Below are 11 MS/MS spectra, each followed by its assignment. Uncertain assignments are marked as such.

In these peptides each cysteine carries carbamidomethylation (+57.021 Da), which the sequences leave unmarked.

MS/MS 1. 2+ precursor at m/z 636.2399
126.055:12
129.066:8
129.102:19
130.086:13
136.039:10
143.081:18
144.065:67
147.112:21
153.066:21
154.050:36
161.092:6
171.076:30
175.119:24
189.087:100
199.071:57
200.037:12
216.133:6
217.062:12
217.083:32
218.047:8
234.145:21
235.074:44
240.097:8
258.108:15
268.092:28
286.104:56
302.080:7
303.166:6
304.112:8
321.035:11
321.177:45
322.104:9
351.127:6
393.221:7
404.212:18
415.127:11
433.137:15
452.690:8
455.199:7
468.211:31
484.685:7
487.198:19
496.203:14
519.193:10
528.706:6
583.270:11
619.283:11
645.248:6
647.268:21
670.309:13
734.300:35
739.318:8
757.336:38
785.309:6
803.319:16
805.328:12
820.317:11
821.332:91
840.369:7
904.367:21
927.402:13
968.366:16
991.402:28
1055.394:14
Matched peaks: y1 at 147.112, y2 at 234.145, y3 at 321.177, y5 at 647.268, y6 at 734.300, y7 at 821.332, y8 at 968.366, y8²⁺ at 484.685, y9 at 1055.394, b2 at 217.083, b3 at 304.112, y1-H2O at 129.102, y1-NH3 at 130.086, y2-H2O at 216.133, y3-H2O at 303.166, y7-H2O at 803.319, y8-CH4SO at 904.367, y8-CH4SO²⁺ at 452.690, y9-CH4SO at 991.402, y9-H2O²⁺ at 519.193, b2-H2O at 199.071, b3-H2O at 286.104, b4-H2O at 433.137, a2 at 189.087, internal-SM[Oxidation]-H2O at 217.062, internal-SM[Oxidation] at 235.074, internal-SM[Oxidation]S at 322.104
Assignment: DTSM[Oxidation]SSYM[Dioxidation]SSK, 85%
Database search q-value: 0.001
Precursor neutral mass: 1270.465 Da
Residues the ladder does not order: D1-T2, Y7-M8

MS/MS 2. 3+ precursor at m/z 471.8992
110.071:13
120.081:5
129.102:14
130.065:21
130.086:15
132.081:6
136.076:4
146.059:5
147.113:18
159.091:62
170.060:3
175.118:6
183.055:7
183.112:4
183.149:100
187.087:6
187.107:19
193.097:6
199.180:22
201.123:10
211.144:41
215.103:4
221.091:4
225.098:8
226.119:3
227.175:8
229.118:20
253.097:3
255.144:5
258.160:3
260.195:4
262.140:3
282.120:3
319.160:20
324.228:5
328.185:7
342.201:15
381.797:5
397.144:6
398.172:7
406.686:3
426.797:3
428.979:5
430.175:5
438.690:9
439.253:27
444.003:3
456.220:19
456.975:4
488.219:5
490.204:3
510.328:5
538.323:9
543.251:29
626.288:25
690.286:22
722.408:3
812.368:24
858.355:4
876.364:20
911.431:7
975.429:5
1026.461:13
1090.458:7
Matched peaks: y1 at 147.113, y2 at 262.140, y3 at 319.160, y4 at 456.220, y5 at 543.251, y6 at 690.286, y7 at 876.364, y7²⁺ at 438.690, y8 at 975.429, y8²⁺ at 488.219, y9 at 1090.458, b2 at 211.144, b3 at 324.228, b4 at 439.253, b5 at 538.323, y1-H2O at 129.102, y1-NH3 at 130.086, y6-CH4SO at 626.288, y7-CH4SO at 812.368, y7-H2O at 858.355, y7-CH4SO²⁺ at 406.686, y7-NH3²⁺ at 430.175, y8-CH4SO at 911.431, y9-CH4SO at 1026.461, a2 at 183.149, a5 at 510.328, internal-DV-CO at 187.107, internal-LL-CO at 199.180, internal-LD-CO at 201.123, internal-DV at 215.103, internal-SH at 225.098, internal-LL at 227.175, internal-LD at 229.118, internal-SHG at 282.120, internal-LDV at 328.185, internal-LLD at 342.201, internal-SHGD at 397.144, immonium H at 110.071, immonium W at 159.091
Assignment: PLLDVWM[Oxidation]SHGDK, 98%
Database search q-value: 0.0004
Precursor neutral mass: 1412.676 Da
Residues the ladder does not order: P1-L2

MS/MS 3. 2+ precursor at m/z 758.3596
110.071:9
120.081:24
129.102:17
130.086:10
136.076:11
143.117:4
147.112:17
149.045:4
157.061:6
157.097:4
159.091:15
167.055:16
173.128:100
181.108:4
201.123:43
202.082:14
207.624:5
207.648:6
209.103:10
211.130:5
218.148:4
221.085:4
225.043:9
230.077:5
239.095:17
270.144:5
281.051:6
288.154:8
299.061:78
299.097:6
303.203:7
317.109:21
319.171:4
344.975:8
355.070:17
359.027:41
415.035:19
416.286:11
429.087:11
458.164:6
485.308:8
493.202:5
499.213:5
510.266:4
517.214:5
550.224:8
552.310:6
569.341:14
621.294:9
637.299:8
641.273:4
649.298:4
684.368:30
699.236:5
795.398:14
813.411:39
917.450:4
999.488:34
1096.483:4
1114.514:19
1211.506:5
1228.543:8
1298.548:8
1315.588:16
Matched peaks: y1 at 147.112, y3 at 303.203, y4 at 416.286, y5 at 569.341, y6 at 684.368, y7 at 813.411, y8 at 999.488, y9 at 1114.514, y10 at 1228.543, y11 at 1315.588, b2 at 201.123, b3 at 288.154, y1-H2O at 129.102, y1-NH3 at 130.086, y5-NH3 at 552.310, y7-H2O at 795.398, y11-NH3 at 1298.548, y11-H2O²⁺ at 649.298, b3-H2O at 270.144, b5-H2O at 499.213, a2 at 173.128, internal-GV at 157.097, internal-SN at 202.082, internal-ND at 230.077, internal-SND-H2O at 299.097, internal-SND at 317.109, immonium H at 110.071, immonium W at 159.091
Assignment: SLSNDWEDH[Oxidation]LGVK, 90%
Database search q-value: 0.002
Precursor neutral mass: 1514.705 Da
Residues the ladder does not order: S1-L2, G11-V12

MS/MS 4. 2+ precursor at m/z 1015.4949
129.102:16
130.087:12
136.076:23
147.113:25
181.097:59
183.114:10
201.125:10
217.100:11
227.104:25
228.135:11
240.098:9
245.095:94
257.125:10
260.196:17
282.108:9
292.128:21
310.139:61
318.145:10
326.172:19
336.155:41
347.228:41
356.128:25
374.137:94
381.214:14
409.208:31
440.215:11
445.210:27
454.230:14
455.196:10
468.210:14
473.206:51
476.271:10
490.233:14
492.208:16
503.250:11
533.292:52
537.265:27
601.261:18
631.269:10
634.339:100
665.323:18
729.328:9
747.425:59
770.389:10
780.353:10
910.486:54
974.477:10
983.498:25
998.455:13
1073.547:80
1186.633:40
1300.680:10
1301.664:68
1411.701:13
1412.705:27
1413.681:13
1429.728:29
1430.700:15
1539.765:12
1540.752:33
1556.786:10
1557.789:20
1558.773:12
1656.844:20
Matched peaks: y1 at 147.113, y2 at 260.196, y3 at 347.228, y4 at 476.271, y5 at 533.292, y6 at 634.339, y7 at 747.425, y8 at 910.486, y9 at 1073.547, y10 at 1186.633, y11 at 1301.664, y12 at 1429.728, y13 at 1557.789, y14 at 1656.844, b2 at 245.095, b3 at 374.137, b4 at 473.206, b5 at 601.261, b6 at 729.328, y1-H2O at 129.102, y1-NH3 at 130.087, y12-H2O at 1411.701, y13-H2O at 1539.765, y13-NH3 at 1540.752, y13-H2O²⁺ at 770.389, b2-CH4SO at 181.097, b3-CH4SO at 310.139, b3-H2O at 356.128, b4-CH4SO at 409.208, b4-H2O at 455.196, b5-CH4SO at 537.265, b6-CH4SO at 665.323, b7-CH4SO at 780.353, a2 at 217.100, a4 at 445.210, precursor-CH4SO²⁺ at 983.498, internal-SL-H2O at 183.114, internal-SL at 201.125, internal-PE at 227.104, internal-VQ at 228.135, internal-QQ at 257.125, internal-PEV at 326.172, internal-IYY at 440.215, internal-PEVQ at 454.230, immonium Y at 136.076
Assignment: M[Oxidation]PEVQQN[Deamidated]IYYITGESLK, 98%
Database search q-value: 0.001
Precursor neutral mass: 2028.975 Da
Residues the ladder does not order: M1-P2

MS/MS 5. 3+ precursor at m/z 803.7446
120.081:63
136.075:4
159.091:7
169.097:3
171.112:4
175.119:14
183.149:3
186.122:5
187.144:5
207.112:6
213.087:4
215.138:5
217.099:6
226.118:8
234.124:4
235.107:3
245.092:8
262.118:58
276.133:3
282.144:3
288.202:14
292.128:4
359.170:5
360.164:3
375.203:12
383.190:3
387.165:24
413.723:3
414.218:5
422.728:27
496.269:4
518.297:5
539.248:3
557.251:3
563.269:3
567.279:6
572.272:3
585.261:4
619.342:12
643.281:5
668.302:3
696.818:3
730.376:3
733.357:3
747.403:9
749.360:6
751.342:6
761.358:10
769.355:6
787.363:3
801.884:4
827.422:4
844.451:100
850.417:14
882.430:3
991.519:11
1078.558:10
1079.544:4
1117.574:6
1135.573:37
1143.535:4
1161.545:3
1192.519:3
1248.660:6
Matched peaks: y1 at 175.119, y2 at 288.202, y4 at 518.297, y5 at 619.342, y6 at 747.403, y7 at 844.451, y7²⁺ at 422.728, y8 at 991.519, y8²⁺ at 496.269, y9 at 1078.558, y10 at 1135.573, y11 at 1248.660, b2 at 262.118, b3 at 375.203, b6 at 761.358, b10 at 1161.545, y6-NH3 at 730.376, y7-NH3 at 827.422, y7-H2O²⁺ at 413.723, y7-NH3²⁺ at 414.218, y10-H2O at 1117.574, b2-NH3 at 245.092, b10-H2O at 1143.535, a2 at 234.124, internal-PA at 169.097, internal-IG at 171.112, internal-TI-CO at 187.144, internal-SF-CO at 207.112, internal-TI at 215.138, internal-SF-H2O at 217.099, internal-PQ at 226.118, internal-SF at 235.107, internal-GSF at 292.128, internal-PAW[Dioxidation] at 387.165, immonium F at 120.081, immonium W at 159.091
Assignment: FNLPAW[Dioxidation]PTTTIGSFPQTTEIR, 85%
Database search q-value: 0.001
Precursor neutral mass: 2408.212 Da
Residues the ladder does not order: F1-N2, P4-W6, P7-T10, T18-E19

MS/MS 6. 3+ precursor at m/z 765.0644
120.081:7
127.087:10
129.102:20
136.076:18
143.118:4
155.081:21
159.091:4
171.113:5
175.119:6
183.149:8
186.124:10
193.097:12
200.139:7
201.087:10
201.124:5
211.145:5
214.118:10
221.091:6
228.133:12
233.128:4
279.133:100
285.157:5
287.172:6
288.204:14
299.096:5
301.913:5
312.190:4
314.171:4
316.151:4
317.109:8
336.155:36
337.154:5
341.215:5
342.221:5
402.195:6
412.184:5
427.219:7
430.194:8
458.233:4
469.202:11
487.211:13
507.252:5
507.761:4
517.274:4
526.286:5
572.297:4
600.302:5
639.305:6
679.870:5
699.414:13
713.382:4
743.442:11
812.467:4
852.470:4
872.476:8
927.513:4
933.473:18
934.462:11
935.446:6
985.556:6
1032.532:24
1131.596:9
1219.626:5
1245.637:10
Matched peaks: y2 at 279.133, y3 at 336.155, y10 at 935.446, b2 at 221.091, b5 at 507.252, b9 at 933.473, b10 at 1032.532, b11 at 1131.596, b12 at 1245.637, b13²⁺ at 679.870, b9-H2O²⁺ at 458.233, b10-H2O²⁺ at 507.761, a2 at 193.097, internal-GP-CO at 127.087, internal-IG-CO at 143.118, internal-GP at 155.081, internal-IG at 171.113, internal-PI-CO at 183.149, internal-GK at 186.124, internal-NI-CO at 200.139, internal-PI at 211.145, internal-VN at 214.118, internal-NI at 228.133, internal-NIG at 285.157, internal-TGK at 287.172, internal-PIT at 312.190, internal-DVV at 314.171, internal-TDV at 316.151, internal-GGSD at 317.109, internal-IGIG at 341.215, internal-PITD at 427.219, internal-PITDV at 526.286, immonium Y at 136.076
Assignment: GYTGKPITDVVNIGIGGSDLGPY, 90%
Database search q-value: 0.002
Precursor neutral mass: 2292.171 Da
Residues the ladder does not order: G1-Y2, T3-K5, P6-D9, G14-L20, P22-Y23

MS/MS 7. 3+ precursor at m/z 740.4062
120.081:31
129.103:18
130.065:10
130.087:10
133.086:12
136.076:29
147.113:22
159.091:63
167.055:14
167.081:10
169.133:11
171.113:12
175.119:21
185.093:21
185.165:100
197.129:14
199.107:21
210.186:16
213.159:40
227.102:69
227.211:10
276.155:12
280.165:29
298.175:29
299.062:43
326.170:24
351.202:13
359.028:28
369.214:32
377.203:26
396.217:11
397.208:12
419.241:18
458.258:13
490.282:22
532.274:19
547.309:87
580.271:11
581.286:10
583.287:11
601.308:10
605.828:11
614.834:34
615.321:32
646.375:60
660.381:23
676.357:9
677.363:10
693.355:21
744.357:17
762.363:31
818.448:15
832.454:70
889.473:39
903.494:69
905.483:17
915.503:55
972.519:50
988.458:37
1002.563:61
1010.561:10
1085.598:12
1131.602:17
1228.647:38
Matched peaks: y1 at 175.119, y3 at 419.241, y4 at 490.282, y6 at 660.381, y8 at 818.448, y9 at 915.503, y9²⁺ at 458.258, y10 at 972.519, y11 at 1085.598, b4 at 396.217, b7 at 693.355, b9 at 889.473, b10 at 1002.563, y18-NH3²⁺ at 903.494, internal-EAPV at 397.208, internal-PANPEA at 580.271, immonium F at 120.081
Assignment: LPANPEAPVIMIGPGTGIAPFR with an M+1 precursor, 99%
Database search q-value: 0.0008
Precursor neutral mass: 2218.197 Da (M+1 peak)
Residues the ladder does not order: L1-N4, P5-A7, P8-V9, G15-T16, G17-I18, P20-F21

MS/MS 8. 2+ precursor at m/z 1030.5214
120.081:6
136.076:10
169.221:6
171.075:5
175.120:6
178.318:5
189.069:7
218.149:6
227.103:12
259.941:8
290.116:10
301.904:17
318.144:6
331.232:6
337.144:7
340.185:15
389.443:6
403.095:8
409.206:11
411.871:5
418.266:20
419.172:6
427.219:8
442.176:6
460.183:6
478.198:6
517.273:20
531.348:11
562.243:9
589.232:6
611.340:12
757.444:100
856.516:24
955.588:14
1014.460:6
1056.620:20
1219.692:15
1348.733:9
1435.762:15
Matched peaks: y2 at 218.149, y3 at 331.232, y4 at 418.266, y5 at 531.348, y7 at 757.444, y8 at 856.516, y9 at 955.588, y10 at 1056.620, y11 at 1219.692, y12 at 1348.733, y13 at 1435.762, b2 at 189.069, b3 at 290.116, b5 at 478.198, b5-H2O at 460.183, internal-PE at 227.103, internal-PEI at 340.185, internal-PEIS at 427.219, internal-PEISLA at 611.340, immonium F at 120.081, immonium Y at 136.076
Assignment: MGTSTFSEYTVVPEISLAK, 99%
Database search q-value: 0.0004
Precursor neutral mass: 2059.028 Da
Residues the ladder does not order: M1-G2, S4-T5, P13-E14, A18-K19

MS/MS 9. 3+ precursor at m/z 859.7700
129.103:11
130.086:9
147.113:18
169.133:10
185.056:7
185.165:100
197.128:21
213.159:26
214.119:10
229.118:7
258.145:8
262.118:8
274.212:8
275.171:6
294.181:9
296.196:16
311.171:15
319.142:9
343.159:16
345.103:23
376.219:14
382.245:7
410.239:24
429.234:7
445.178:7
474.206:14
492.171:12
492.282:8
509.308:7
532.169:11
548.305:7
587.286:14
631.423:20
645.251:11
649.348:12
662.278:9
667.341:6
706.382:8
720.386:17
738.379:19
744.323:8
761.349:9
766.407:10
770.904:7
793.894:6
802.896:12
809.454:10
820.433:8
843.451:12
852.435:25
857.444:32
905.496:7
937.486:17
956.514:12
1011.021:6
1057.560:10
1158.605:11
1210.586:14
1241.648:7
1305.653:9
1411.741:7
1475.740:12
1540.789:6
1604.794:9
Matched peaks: y1 at 147.113, y2 at 275.171, y3 at 376.219, y5 at 548.305, y6 at 649.348, y7 at 720.386, y8 at 857.444, y9 at 956.514, y10 at 1057.560, y11 at 1158.605, y12 at 1305.653, y14 at 1475.740, y14²⁺ at 738.379, y15 at 1604.794, y15²⁺ at 802.896, y16²⁺ at 852.435, y18²⁺ at 937.486, y19²⁺ at 1011.021, b2 at 213.159, b7 at 761.349, y1-H2O at 129.103, y1-NH3 at 130.086, y2-NH3 at 258.145, y12-CH4SO at 1241.648, y14-CH4SO²⁺ at 706.382, y15-CH4SO at 1540.789, y15-CH4SO²⁺ at 770.904, y15-H2O²⁺ at 793.894, y16-CH4SO²⁺ at 820.433, b7-NH3 at 744.323, a2 at 185.165, internal-VE at 229.118, internal-IND at 343.159, internal-NDN[Deamidated] at 345.103, internal-NDN[Deamidated]F at 492.171
Assignment: VINDN[Deamidated]FGIVEGLM[Oxidation]TTVHATTATQK, 50%; alternatively VIN[Deamidated]DNFGIVEGLM[Oxidation]TTVHATTATQK, 45%
Precursor neutral mass: 2576.288 Da

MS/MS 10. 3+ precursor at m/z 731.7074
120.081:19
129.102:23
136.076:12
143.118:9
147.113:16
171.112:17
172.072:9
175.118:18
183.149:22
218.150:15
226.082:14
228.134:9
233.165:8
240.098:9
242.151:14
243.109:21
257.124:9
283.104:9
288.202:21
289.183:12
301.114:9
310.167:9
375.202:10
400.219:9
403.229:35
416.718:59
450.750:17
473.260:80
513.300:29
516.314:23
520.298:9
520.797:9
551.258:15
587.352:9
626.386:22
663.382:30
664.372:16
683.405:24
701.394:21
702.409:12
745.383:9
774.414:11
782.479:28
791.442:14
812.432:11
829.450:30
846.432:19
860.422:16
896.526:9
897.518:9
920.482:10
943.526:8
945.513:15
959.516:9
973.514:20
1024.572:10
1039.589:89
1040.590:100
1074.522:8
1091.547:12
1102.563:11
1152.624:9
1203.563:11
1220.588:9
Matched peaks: y1 at 147.113, y2 at 218.150, y4 at 403.229, y5 at 516.314, y6 at 663.382, y7 at 791.442, y8 at 920.482, y10 at 1091.547, y11 at 1220.588, b2 at 171.112, b5 at 551.258, b8 at 860.422, b9 at 973.514, b10 at 1102.563, y1-H2O at 129.102, y7-NH3 at 774.414, y10-NH3 at 1074.522, y11-NH3 at 1203.563, a2 at 143.118, a9 at 945.513, internal-NAA at 257.124, internal-EGN-H2O at 283.104, internal-EGN at 301.114, internal-FIN at 375.202, immonium F at 120.081
Assignment: LGEHNID[Dehydrated]VLEGNEQFINAAK, 85%
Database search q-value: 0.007
Taxon: Sus scrofa
Precursor neutral mass: 2192.100 Da
Residues the ladder does not order: L1-G2, E3-N5, I6-V8, G11-N12, N17-A18

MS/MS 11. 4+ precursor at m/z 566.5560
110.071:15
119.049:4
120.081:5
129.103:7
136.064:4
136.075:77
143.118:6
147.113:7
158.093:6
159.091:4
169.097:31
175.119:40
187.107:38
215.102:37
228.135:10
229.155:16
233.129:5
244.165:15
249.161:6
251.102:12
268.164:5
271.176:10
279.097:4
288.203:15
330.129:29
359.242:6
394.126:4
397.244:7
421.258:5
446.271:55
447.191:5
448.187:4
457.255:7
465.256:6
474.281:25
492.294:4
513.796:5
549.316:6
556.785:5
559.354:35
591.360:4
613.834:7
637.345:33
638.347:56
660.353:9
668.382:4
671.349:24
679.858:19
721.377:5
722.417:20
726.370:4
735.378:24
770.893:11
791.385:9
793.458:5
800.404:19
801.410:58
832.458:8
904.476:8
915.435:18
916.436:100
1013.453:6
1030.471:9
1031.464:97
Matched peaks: y1 at 175.119, y2 at 288.203, y3 at 359.242, y4 at 446.271, y5 at 559.354, y6 at 722.417, y7 at 793.458, b4 at 421.258, b5 at 492.294, b6 at 591.360, b10²⁺ at 513.796, b11²⁺ at 549.316, b12²⁺ at 613.834, b13²⁺ at 671.349, b14²⁺ at 735.378, b15²⁺ at 770.893, y1-NH3 at 158.093, y2-NH3 at 271.176, y8-NH3 at 904.476, b5-H2O at 474.281, b14-H2O²⁺ at 726.370, a2 at 143.118, immonium H at 110.071, immonium Y at 136.075
Assignment: LGLHAVQLHGAEDQAYISALR with an M+1 precursor, 99%
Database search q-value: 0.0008
Precursor neutral mass: 2262.195 Da (M+1 peak)
Residues the ladder does not order: L1-H4, Q7-G10

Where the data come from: The digest was prepared with trypsin. Which instrument and fragmentation? Q Exactive and HCD.